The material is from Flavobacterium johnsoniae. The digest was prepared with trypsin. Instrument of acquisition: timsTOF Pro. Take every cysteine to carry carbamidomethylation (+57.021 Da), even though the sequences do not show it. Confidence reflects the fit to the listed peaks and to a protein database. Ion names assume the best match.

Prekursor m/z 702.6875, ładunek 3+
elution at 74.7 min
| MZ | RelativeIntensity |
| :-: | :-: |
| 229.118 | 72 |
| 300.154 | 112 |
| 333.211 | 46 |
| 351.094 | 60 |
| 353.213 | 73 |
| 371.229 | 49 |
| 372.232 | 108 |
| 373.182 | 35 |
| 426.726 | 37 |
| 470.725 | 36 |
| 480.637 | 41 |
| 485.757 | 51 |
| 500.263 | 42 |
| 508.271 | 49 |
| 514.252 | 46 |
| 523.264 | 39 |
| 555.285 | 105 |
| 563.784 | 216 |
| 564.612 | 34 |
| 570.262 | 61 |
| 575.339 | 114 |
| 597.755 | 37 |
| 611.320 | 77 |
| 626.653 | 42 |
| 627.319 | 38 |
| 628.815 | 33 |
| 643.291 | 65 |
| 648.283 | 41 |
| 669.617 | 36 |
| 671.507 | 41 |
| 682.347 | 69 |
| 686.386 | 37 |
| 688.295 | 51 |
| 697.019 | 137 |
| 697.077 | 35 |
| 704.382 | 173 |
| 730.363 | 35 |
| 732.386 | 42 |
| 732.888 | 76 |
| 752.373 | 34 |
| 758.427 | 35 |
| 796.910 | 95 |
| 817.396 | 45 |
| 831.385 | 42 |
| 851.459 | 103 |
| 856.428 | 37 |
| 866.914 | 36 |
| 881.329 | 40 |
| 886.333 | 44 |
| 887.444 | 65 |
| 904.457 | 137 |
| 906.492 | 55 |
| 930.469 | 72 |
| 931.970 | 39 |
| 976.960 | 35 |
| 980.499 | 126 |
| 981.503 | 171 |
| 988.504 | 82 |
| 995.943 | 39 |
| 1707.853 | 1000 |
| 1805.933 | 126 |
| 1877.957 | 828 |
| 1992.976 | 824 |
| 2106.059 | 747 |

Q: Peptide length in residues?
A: It contains 18 residues.

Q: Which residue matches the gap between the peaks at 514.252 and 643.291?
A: Here the gap is 129.039, a match for glutamate (E) with its residue mass of 129.043.

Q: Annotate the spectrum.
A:
m/z 333.211: y3 +VSK
m/z 575.339: y5 +EL
m/z 704.382: y6 +E
m/z 851.459: y7 +F
m/z 980.499: y8 +E
m/z 611.320: y10++ +LQ
m/z 732.386: y12++ +KN
m/z 796.910: y13++ +E
m/z 1707.853: y14 +D
m/z 1877.957: y16 +AV
m/z 626.653: y16+++
m/z 1992.976: y17 +D
m/z 229.118: b2 +ID
m/z 300.154: b3 +A
m/z 514.252: b5 +VD
m/z 643.291: b6 +E
m/z 563.784: b10++
m/z 887.444: b15++
m/z 930.469: y16-H2O++
m/z 981.503: b9-NH3
m/z 555.285: b10-NH3++
m/z 697.019: parent-NH3+++
m/z 2106.059: parent

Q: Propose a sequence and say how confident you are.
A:
#1 IDAVDEKNLQEFEELVSK (0.99)